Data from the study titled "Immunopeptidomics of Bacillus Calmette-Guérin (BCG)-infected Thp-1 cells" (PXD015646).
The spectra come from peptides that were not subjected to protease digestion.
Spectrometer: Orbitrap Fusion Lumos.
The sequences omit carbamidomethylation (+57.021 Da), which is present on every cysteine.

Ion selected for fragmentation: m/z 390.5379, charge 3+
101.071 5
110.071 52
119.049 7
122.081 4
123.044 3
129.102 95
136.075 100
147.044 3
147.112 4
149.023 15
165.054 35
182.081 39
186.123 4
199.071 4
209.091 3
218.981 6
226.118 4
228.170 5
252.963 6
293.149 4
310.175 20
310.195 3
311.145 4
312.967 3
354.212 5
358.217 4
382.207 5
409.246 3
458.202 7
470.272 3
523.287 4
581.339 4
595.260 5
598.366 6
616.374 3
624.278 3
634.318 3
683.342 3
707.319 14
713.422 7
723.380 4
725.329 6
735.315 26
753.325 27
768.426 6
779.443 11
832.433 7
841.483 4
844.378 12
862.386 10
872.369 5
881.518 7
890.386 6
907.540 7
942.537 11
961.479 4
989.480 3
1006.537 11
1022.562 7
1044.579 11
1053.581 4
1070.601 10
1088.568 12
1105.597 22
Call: M[+15.9949]DKKQNVKY
How sure: 0.99
Calculated monoisotopic mass: 1168.5910 Da
Explained intensity: 28%
Bonds covered: 7 of 8
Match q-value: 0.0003
Measured neutral mass: 1168.592 Da
Order not fixed by the main ion series: K4-Q5
Matched peaks:
immonium Y 136.075
y1 182.081
y2 310.175
y6 779.443
y7 907.540
y8 1022.562
immonium Q 101.071
y4 523.287
b2-CH4SO 199.071
y2-NH3 293.149
int(KQNV) 470.272
y3 409.246
y5-NH3 634.318